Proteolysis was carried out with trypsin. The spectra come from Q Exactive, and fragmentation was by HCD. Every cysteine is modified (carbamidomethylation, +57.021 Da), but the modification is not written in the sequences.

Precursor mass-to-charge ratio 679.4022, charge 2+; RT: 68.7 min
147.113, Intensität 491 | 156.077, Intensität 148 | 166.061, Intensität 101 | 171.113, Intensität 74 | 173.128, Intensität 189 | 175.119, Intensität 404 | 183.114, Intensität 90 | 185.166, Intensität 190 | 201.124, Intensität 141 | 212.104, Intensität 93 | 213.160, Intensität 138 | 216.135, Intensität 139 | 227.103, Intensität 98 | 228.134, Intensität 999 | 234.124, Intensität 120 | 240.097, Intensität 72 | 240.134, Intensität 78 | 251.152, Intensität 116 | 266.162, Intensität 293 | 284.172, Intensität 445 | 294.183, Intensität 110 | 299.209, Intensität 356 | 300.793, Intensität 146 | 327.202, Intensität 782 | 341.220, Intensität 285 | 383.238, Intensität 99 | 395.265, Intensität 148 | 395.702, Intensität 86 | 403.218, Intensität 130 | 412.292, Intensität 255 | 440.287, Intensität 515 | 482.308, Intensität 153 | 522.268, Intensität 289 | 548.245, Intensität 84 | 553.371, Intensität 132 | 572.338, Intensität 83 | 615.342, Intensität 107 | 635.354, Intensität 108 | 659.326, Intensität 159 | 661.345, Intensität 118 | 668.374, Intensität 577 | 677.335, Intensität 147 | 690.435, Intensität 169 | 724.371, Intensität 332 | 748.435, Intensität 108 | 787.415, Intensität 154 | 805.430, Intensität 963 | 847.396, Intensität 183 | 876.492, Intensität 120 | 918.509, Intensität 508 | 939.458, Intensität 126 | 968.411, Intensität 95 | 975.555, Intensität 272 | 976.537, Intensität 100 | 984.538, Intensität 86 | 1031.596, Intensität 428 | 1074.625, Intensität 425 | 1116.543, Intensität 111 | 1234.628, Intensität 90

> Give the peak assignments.
147.113 = y1; 284.172 = y2; 383.238 = y3; 482.308 = y4; 668.374 = y6; 805.430 = y7; 403.218 = y7++; 918.509 = y8; 1031.596 = y9; 228.134 = b3; 327.202 = b4; 440.287 = b5; 553.371 = b6; 690.435 = b7; 876.492 = b9; 975.555 = b10; 1074.625 = b11; 266.162 = y2-H2O; 787.415 = y7-H2O; 299.209 = a4; 412.292 = a5; 171.113 = internal-GL; 185.166 = internal-LV-CO; 213.160 = internal-LV; 251.152 = internal-IH

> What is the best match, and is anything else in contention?
GGLVLIHGEVVHK
Estimated probability: 0.99
Could also be: none close

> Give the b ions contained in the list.
b3, b4, b5, b6, b7, b9, b10 and b11.

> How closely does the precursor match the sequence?
The m/z should be 679.4012 in theory, so the error is +1.5 ppm.

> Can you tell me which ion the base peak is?
For m/z 228.134, the assignment is b3: the first 3 residues (GGL), charge 1+.

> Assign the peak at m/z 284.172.
m/z 284.172: y2, the last 2 residues (HK), charge 1+.